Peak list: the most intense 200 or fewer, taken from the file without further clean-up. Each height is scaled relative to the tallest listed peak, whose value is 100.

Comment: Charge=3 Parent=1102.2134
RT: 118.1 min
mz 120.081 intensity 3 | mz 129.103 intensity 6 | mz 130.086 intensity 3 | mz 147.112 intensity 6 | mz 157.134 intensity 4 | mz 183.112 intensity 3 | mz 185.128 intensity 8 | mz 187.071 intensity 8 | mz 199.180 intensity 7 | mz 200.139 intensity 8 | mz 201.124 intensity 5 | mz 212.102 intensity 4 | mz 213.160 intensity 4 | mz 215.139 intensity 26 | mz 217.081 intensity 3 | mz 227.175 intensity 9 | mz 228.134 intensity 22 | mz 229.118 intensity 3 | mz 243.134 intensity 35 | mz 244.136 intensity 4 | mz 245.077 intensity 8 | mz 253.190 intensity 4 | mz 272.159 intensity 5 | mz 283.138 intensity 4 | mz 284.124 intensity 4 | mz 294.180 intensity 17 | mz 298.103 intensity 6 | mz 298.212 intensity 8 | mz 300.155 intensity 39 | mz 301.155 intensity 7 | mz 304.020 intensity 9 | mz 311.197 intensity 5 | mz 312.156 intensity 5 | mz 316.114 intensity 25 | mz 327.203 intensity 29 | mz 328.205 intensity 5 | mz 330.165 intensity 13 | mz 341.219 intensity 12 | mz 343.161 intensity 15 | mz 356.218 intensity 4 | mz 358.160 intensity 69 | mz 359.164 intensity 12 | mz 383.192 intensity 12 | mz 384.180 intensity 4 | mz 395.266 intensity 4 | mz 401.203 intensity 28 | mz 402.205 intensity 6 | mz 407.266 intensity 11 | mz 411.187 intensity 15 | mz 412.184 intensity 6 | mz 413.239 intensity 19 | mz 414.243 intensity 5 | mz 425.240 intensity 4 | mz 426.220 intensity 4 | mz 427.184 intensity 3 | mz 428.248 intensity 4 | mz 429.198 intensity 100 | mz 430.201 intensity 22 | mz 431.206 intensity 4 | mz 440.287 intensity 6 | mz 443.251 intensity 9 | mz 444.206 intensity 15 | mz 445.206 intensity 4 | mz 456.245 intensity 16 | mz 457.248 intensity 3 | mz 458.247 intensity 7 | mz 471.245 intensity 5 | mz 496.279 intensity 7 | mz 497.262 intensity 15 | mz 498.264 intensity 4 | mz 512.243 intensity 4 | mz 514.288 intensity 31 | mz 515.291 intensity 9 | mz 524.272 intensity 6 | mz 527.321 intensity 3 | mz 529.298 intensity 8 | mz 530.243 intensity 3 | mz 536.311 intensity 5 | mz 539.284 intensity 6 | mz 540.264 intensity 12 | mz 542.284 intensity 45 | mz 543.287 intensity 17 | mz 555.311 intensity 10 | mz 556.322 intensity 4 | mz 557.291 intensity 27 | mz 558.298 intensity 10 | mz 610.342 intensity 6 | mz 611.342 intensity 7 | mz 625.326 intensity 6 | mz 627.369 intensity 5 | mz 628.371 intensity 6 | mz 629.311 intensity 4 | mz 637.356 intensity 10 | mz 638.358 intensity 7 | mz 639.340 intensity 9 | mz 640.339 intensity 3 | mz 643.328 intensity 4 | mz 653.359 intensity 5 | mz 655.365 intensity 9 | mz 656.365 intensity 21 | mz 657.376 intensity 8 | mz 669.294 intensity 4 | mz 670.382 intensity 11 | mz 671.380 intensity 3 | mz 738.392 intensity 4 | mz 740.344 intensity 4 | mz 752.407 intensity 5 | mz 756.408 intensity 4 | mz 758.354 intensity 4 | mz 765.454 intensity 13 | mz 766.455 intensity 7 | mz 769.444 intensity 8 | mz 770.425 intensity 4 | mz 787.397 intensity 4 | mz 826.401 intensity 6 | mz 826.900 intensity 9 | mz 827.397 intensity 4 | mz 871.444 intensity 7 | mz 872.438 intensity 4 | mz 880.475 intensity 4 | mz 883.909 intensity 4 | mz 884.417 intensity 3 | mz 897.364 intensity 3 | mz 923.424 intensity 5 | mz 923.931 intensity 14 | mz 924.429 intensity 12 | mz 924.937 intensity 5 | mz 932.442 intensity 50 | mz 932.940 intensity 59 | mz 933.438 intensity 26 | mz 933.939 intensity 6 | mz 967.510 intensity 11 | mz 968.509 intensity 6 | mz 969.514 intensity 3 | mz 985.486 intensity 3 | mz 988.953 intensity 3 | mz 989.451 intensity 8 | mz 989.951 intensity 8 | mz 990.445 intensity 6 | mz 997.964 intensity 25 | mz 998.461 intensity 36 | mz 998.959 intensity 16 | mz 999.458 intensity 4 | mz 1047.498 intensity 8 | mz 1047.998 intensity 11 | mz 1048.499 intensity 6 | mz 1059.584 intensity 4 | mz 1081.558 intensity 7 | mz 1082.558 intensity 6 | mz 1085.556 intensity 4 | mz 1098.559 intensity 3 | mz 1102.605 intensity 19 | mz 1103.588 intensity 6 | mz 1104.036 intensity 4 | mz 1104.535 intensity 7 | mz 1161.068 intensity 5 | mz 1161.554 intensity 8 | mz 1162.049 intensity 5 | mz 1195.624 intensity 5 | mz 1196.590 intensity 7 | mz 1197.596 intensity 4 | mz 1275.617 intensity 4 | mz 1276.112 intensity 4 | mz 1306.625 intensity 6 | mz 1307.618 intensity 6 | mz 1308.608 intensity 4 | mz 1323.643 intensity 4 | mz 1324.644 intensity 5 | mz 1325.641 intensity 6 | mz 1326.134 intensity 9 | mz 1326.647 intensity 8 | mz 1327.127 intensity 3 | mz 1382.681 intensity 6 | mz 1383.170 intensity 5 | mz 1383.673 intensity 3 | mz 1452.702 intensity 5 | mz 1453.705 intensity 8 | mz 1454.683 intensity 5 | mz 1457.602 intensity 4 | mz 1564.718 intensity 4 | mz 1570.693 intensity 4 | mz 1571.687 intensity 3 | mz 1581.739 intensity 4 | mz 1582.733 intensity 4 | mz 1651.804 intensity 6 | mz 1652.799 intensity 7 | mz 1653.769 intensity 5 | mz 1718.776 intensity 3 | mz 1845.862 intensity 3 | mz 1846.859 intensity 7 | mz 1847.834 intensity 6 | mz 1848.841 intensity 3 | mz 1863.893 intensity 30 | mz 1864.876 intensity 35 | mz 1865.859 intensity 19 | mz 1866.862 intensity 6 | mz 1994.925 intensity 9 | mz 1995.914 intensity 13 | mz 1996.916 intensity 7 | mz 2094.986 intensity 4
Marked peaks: y1 +K = 147.112, y2 +F = 294.180, y3 +L = 407.266, y4 +E = 536.311, y5 +T = 637.356, y6 +K = 765.454, y7 +D = 880.475, y8 +S = 967.510, y9 +N = 1081.558, y10 +N[+0.9840] = 1196.590, y11 +Q = 1324.644, y12 +E = 1453.705, y13 +Q = 1581.739, y14 +A = 1652.799, y14²⁺ = 826.900, y15²⁺ +N = 883.909, y16 +P = 1863.893, y16²⁺ = 932.442, y17 +M = 1994.925, y17²⁺ = 997.964, y18²⁺ +V = 1047.498, y19²⁺ +L = 1104.036, y20²⁺ +N = 1161.068, y23²⁺ +TDI = 1325.641, b2 +LE = 243.134, b3 +D = 358.160, b4 +A = 429.198, b5 +I = 542.284, b6 +I = 655.365, b7 +T = 756.408, b8 +D = 871.444, b10 +IN = 1098.559, y1-H2O = 129.103, y1-NH3 = 130.086, y11-H2O = 1306.625, y13-NH3 = 1564.718, y16-H2O = 1845.862, y16-NH3 = 1846.859, y16-H2O²⁺ = 923.424, y16-NH3²⁺ = 923.931, y17-H2O²⁺ = 988.953, y17-NH3²⁺ = 989.451, b4-H2O = 411.187, b5-H2O = 524.272, b7-H2O = 738.392, a2 = 215.139, a3 = 330.165, a4 = 401.203, a5 = 514.288, a6 = 627.369, int AI-CO = 157.134, int AI = 185.128, int DA = 187.071, int II-CO = 199.180, int IN-CO = 200.139, int DI-CO = 201.124, int PN = 212.102, int LV = 213.160, int TD = 217.081, int II = 227.175, int IN = 228.134, int DI = 229.118, int ED = 245.077, int EDA-H2O = 298.103, int AII = 298.212, int DAI = 300.155, int EDA = 316.114, int NLV = 327.203, int INL = 341.219, int DIN = 343.161, int DAII = 413.239, int INLV = 440.287, int IITD = 443.251, int NSDK = 445.206, int DINL = 456.245, int NLVM = 458.247, imm(F) = 120.081, b2 iso1 = 244.136, int DAI iso1 = 301.155, int NLV iso1 = 328.205, b3 iso1 = 359.164, a4 iso1 = 402.205, int DAII iso1 = 414.243, b4 iso1 = 430.201, b4 iso2 = 431.206, int DINL iso1 = 457.248, a5 iso1 = 515.291, b5 iso1 = 543.287, y5 iso1 = 638.358, y6 iso1 = 766.455, y14²⁺ iso1 = 827.397, y15²⁺ iso1 = 884.417, y16-NH3²⁺ iso1 = 924.429, y16-NH3²⁺ iso2 = 924.937, y16²⁺ iso1 = 932.940, y16²⁺ iso2 = 933.438, y16²⁺ iso3 = 933.939, y8 iso1 = 968.509, y8 iso2 = 969.514, y17-NH3²⁺ iso1 = 989.951, y17-NH3²⁺ iso2 = 990.445, y17²⁺ iso1 = 998.461, y17²⁺ iso2 = 998.959, y17²⁺ iso3 = 999.458, y18²⁺ iso1 = 1047.998, y18²⁺ iso2 = 1048.499, y9 iso1 = 1082.558, y19²⁺ iso1 = 1104.535, y10 iso1 = 1197.596, y11-H2O iso1 = 1307.618, y23²⁺ iso1 = 1326.134, y23²⁺ iso2 = 1326.647, y13 iso1 = 1582.733, y17 iso1 = 1995.914, y17 iso2 = 1996.916
Top candidate: LEDAIITDINLVMPNAQEQN[+0.9840]NSDKTELFK [very likely, 85%]; LEDAIITDINLVMPNAQEQNN[+0.9840]SDKTELFK [long shot, 10%]; LEDAIITDINLVMPN[+0.9840]AQEQNNSDKTELFK [long shot, 5%]
PTMs: deamidation on N20
Calculated mass: 3303.6181 Da
Explained intensity: 72%
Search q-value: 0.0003
Protein: Secreted protein (hcp, A0AAI8MNA1)
Species: Helicobacter cinaedi
Order not shown by the fragments: L1-E2

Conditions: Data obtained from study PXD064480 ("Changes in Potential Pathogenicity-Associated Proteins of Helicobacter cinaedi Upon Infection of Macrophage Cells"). Sample species: Helicobacter cinaedi CCUG 18818 = ATCC BAA-847. Conditions of this sample: strain: ATCC BAA-847. Digestion was done with trypsin. Acquisition instrument: Q Exactive HF.